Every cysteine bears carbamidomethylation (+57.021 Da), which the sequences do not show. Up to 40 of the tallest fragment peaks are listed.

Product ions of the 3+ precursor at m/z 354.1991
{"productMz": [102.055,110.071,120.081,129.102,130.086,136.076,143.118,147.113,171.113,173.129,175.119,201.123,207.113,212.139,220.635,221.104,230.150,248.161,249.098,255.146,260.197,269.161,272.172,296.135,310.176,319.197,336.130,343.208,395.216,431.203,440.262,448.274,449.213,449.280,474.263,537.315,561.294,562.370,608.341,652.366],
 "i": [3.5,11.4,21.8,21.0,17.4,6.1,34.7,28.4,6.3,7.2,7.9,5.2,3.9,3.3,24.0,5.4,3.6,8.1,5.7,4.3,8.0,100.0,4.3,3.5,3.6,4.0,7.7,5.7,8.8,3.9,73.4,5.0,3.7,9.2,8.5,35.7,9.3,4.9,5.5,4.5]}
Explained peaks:
147.113 → y1
248.161 → y2
652.366 → y5
395.216 → y6++
171.113 → b2
129.102 → y1-H2O
130.086 → y1-NH3
230.150 → y2-H2O
143.118 → a2
296.135 → internal GTH
110.071 → immonium H
136.076 → immonium Y
Sequence: LGTHYQITK
Probability correct: 0.99
Bonds covered: 5 of 8; Protein match: Protein O-glucosyltransferase 1 (POGLUT1, Q8NBL1); Organism: Homo sapiens; Observed mass: 1059.575 Da

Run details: The study covers Homo sapiens and Mus musculus. The proteins were cleaved with trypsin. Spectra were acquired by HCD fragmentation; the instrument was Q Exactive.